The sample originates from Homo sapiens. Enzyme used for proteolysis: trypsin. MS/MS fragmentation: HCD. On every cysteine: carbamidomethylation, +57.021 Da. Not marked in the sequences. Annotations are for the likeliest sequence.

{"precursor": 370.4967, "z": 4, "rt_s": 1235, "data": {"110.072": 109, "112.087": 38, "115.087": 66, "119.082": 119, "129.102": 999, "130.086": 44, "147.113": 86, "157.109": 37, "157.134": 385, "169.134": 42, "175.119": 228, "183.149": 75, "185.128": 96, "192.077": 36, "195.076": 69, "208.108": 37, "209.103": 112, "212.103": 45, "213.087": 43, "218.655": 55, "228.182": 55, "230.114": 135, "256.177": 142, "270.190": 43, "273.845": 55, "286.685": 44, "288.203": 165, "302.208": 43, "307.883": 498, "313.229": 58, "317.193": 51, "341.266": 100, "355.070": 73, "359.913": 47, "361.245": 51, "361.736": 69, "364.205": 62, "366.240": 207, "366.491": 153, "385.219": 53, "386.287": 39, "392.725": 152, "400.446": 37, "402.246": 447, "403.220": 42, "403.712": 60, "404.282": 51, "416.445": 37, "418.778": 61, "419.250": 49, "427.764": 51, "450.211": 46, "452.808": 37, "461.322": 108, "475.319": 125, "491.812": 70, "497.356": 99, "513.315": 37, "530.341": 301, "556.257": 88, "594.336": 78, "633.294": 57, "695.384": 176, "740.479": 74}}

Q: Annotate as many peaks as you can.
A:
* 175.12 = y1+ +R
* 288.20 = y2+ +L
* 402.25 = y3+ +N
* 530.34 = y4+ +K
* 740.48 = y6+ +PL
* 427.76 = y7++ +N
* 491.81 = y8++ +K
* 256.18 = b2+ +RV
* 497.36 = b4+ +LK
* 313.23 = b5++ +K
* 418.78 = b7++ +NP
* 475.32 = b8++ +L
* 359.91 = b9+++ +K
* 157.11 = y1-H2O+
* 270.19 = y2-H2O+
* 385.22 = y3-NH3+
* 513.32 = y4-NH3+
* 419.25 = y7-NH3++
* 361.25 = b6-H2O++
* 361.74 = b6-NH3++
* 228.18 = a2+
* 341.27 = a3+
* 366.24 = precursor-NH3++++
* 112.09 = imm. R-NH3
* 366.49 = precursor-NH3++++ isotope

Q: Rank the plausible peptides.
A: RVLKKNPLKNLR, probability 99%

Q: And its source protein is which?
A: Large ribosomal subunit protein uL4 (RPL4, P36578), residues 312 to 323.